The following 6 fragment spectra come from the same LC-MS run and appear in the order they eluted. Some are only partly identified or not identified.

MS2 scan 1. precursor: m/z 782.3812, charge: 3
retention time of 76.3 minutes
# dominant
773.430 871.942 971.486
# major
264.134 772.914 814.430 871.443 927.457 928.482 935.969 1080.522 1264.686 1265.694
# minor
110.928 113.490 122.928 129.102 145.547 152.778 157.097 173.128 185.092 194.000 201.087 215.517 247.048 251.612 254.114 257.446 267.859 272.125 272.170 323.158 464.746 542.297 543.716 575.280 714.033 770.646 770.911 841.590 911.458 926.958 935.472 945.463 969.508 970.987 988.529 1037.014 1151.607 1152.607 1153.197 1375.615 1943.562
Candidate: SPSMAQDSGASELLPNGDLEK(+42.01)R picked at isotope +1
Reliability: 45%
Other contenders: another sequence or form (55%)
Annotated peaks: 157.10: a2, 185.09: b2, 254.11: b3-H2O, 272.13: b3, 542.30: y9^2, 770.91: y14^2, 814.43: y15^2, 871.94: y16^2, 926.96: y17-H2O^2, 927.46: y17-NH3^2, 935.97: y17^2, 971.49: y18^2, 1037.01: y19^2, 1080.52: y20^2

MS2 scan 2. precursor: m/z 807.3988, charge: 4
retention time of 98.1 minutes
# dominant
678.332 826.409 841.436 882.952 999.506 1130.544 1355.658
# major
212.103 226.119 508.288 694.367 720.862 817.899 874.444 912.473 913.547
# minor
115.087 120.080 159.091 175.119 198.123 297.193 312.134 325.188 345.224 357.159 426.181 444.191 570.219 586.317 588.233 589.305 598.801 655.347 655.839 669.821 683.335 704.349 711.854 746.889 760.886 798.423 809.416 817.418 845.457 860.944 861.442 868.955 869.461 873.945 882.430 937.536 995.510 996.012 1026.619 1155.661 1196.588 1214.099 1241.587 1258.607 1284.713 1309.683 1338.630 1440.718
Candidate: IAATM(+15.99)ENAQK(+42.01)GEIMPNIPQMSAFWYAVR picked at isotope +1
Reliability: 45%
Other contenders: IAATMENAQK(+42.01)GEIM(+15.99)PNIPQMSAFWYAVR picked at isotope +1 (30%); (+42.01)-IAATM(+15.99)ENAQKGEIMPNIPQMSAFWYAVR picked at isotope +1 (10%); another sequence or form (15%)
Annotated peaks under the best match: 120.08: immonium F, 159.09: immonium W, 175.12: y1, 198.12: internal PQ-CO, 212.10: internal PN, 226.12: internal PQ, 325.19: internal PNI, 345.22: y3, 357.16: internal PQM, 444.19: internal PQMS, 508.29: y4, 669.82: y11-NH3^2, 678.33: y11^2, 683.34: b7-CH4SO, 694.37: y5, 841.44: y6, 882.43: b9-CH4SO, 912.47: y7, 999.51: y8, 1130.54: y9, 1241.59: y10-NH3, 1258.61: y10, 1338.63: y11-NH3, 1355.66: y11

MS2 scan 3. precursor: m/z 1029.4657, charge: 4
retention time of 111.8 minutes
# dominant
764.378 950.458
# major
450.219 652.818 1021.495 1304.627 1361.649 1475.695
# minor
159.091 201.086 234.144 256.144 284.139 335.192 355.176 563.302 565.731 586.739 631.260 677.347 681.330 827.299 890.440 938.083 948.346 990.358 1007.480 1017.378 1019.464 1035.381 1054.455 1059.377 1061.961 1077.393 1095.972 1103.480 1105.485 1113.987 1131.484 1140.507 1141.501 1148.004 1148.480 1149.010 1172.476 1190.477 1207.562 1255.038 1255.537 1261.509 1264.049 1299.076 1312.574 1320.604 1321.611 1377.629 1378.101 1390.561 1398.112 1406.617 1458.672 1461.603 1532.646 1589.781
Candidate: HMNADTDYSIAEAAFNK(+57.02)GETAMTINGPWAWSNIDTSK
Reliability: 35%
Other contenders: HMNADTDYSIAE(+57.02)AAFNKGETAMTINGPWAWSNIDTSK (20%); HMNADTDYSIAEAAFNKGE(+57.02)TAMTINGPWAWSNIDTSK (15%); another sequence or form (30%)
Annotated peaks under the best match: 159.09: immonium W, 201.09: internal AE, 234.14: y2, 256.14: internal PW-CO, 284.14: internal PW, 335.19: y3, 355.18: internal PWA, 450.22: y4, 563.30: y5, 565.73: b10-H2O^2, 652.82: y11^2, 677.35: y6, 681.33: y12^2, 764.38: y7, 948.35: b8, 950.46: y8, 1017.38: b9-H2O, 1021.50: y9, 1035.38: b9, 1061.96: b19^2, 1103.48: b20-H2O^2, 1148.00: b21^2, 1148.48: b10, 1207.56: y10, 1255.04: b23-H2O^2, 1255.54: b23-NH3^2, 1264.05: b23^2, 1304.63: y11, 1361.65: y12, 1458.67: y13-NH3, 1475.70: y13

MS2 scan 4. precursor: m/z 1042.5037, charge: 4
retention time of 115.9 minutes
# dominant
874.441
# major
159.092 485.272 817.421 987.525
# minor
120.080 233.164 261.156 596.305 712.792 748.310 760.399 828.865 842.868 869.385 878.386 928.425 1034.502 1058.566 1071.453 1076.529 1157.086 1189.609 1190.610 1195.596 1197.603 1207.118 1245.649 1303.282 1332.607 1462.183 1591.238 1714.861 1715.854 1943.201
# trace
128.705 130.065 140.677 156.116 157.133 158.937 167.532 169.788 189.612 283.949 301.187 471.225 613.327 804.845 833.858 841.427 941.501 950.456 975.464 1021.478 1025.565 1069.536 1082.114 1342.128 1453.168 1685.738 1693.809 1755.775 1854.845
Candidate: LFPVC(+57.02)HDSDE(-18.01)SDTAKAVEVQNKPMIEWALGGFQPSGPK
Reliability: 10%
Other contenders: LFPVC(+57.02)HDSDESD(-18.01)TAKAVEVQNKPMIEWALGGFQPSGPK (10%); LFPVC(+57.02)HDSDES(-18.01)DTAKAVEVQNKPMIEWALGGFQPSGPK (10%); LFPVC(+57.02)HDSDESDT(-18.01)AKAVEVQNKPMIEWALGGFQPSGPK (5%); another sequence or form (65%)
Annotated peaks under the best match: 120.08: immonium F, 159.09: immonium W, 233.16: a2, 261.16: b2, 301.19: y3, 471.23: internal PMIE, 485.27: y5, 596.31: y6-NH3, 613.33: y6, 760.40: y7, 817.42: y8, 833.86: b15-H2O^2, 842.87: b15^2, 874.44: y9, 878.39: b16^2, 987.53: y10, 1058.57: y11, 1071.45: b9, 1157.09: y21^2, 1332.61: b24-NH3^2, 1453.17: b26-H2O^2, 1462.18: b26^2, 1714.86: y16, 1715.85: y16 iso1, 1755.78: b16, 1854.85: b17

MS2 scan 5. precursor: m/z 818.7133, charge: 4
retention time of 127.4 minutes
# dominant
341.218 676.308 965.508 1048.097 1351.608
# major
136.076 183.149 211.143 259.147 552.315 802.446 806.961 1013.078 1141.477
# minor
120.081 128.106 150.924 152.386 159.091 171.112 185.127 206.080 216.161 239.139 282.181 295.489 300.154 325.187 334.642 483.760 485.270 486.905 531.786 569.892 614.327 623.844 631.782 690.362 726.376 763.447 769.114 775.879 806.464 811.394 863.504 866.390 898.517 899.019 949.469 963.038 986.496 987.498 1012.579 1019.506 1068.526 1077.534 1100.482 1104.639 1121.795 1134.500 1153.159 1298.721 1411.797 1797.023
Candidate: YNGK(+42.01)LIAYPIAVEALSLIYNKDLLPNPPK picked at isotope +2
Reliability: 55%
Other contenders: (+42.01)-YNGKLIAYPIAVEALSLIYNKDLLPNPPK picked at isotope +2 (35%)
Annotated peaks under the best match: 136.08: immonium Y, 171.11: y3^2, 282.18: internal PIA, 300.15: internal AVE, 325.19: internal LPN, 341.22: y3, 531.79: b9^2, 552.32: y5, 623.84: b11^2, 769.11: y21^3, 802.45: b7, 806.46: y14^2, 806.96: y14^2 iso1, 898.52: y16^2, 899.02: y16^2 iso1, 963.04: y17^2, 965.51: b8, 1012.58: y18^2, 1013.08: y18^2 iso1, 1048.10: y19^2, 1104.64: y20^2, 1153.16: y21^2, 1298.72: y11, 1411.80: y12

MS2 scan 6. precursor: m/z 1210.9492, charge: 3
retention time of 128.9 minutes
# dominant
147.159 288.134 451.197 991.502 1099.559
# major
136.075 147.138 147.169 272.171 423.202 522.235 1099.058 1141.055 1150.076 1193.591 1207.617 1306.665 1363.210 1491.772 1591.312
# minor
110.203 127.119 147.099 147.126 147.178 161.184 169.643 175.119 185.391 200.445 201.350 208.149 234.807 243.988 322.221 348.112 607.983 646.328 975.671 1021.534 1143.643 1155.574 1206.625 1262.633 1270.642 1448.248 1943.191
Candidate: (+26.02)-FGGYAQSGLLAEITPDKAFQDKLYPFTWDAVR
Reliability: 40%
Other contenders: another sequence or form (60%)
Annotated peaks: 136.08: immonium Y, 175.12: y1, 288.13: b3, 423.20: a4, 451.20: b4, 522.24: b5, 646.33: y5, 991.50: y8, 1099.06: y18^2, 1099.56: y18^2 iso1, 1141.06: y19-NH3^2, 1270.64: y21^2

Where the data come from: The sample material stems from Homo sapiens. Sample details: material: recombinant DNMT3A1 (1-427) in complex with H3Kc36me2 nucleosomes; treatment: EDC/sulfo-NHS cross-linking; extract: gel bands above DNMT3A1 1-427, tryptic digest. Protease: trypsin. The mass spectrometer used for acquisition was Orbitrap Fusion Lumos.